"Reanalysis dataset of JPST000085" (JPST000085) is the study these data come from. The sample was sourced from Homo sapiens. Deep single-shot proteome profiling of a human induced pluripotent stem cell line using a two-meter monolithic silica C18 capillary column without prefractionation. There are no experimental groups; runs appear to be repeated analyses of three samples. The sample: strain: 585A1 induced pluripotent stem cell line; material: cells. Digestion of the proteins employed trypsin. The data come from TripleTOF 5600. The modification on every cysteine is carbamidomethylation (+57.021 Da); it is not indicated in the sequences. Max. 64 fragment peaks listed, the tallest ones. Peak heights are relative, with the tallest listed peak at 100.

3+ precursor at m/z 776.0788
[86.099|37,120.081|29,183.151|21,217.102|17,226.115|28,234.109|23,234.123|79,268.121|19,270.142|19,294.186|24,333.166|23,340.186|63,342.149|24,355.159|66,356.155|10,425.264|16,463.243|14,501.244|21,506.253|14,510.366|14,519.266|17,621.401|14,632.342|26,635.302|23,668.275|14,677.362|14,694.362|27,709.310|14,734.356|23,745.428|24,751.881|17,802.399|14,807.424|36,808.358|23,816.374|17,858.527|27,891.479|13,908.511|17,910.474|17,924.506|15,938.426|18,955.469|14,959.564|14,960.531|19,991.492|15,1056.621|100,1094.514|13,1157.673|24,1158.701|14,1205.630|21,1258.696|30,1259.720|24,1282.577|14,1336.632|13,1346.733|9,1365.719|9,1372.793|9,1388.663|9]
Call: NFPLEPQELTTPTLLLWGEK
Reliability: 0.90
Elemental formula: C109H168N24O32; Intensity explained: 37%; From protein: Epoxide hydrolase 3 (EPHX3, Q9H6B9); Organism: Homo sapiens; Measured neutral mass: 2325.215 Da; Order not shown by the fragments: N1-E8, W17-K20
Peak assignments:
[86.099|37 <L/I immonium>,120.081|29 <F immonium>,183.151|21 <?>,217.102|17 <?>,226.115|28 <?>,234.109|23 <?>,234.123|79 <a2>,268.121|19 <?>,270.142|19 <?>,294.186|24 <?>,333.166|23 <?>,340.186|63 <?>,342.149|24 <b3-17>,355.159|66 <?>,356.155|10 <?>,425.264|16 <?>,463.243|14 <?>,501.244|21 <y4-18>,506.253|14 <?>,510.366|14 <?>,519.266|17 <y4>,621.401|14 <?>,632.342|26 <y5>,635.302|23 <?>,668.275|14 <?>,677.362|14 <?>,694.362|27 <?>,709.310|14 <?>,734.356|23 <?>,745.428|24 <y6>,751.881|17 <?>,802.399|14 <?>,807.424|36 <?>,808.358|23 <?>,816.374|17 <?>,858.527|27 <y7>,891.479|13 <?>,908.511|17 <?>,910.474|17 <?>,924.506|15 <?>,938.426|18 <b8-17>,955.469|14 <b8>,959.564|14 <y8>,960.531|19 <?>,991.492|15 <?>,1056.621|100 <y9>,1094.514|13 <?>,1157.673|24 <y10>,1158.701|14 <?>,1205.630|21 <?>,1258.696|30 <y11>,1259.720|24 <?>,1282.577|14 <?>,1336.632|13 <?>,1346.733|9 <?>,1365.719|9 <?>,1372.793|9 <?>,1388.663|9 <?>]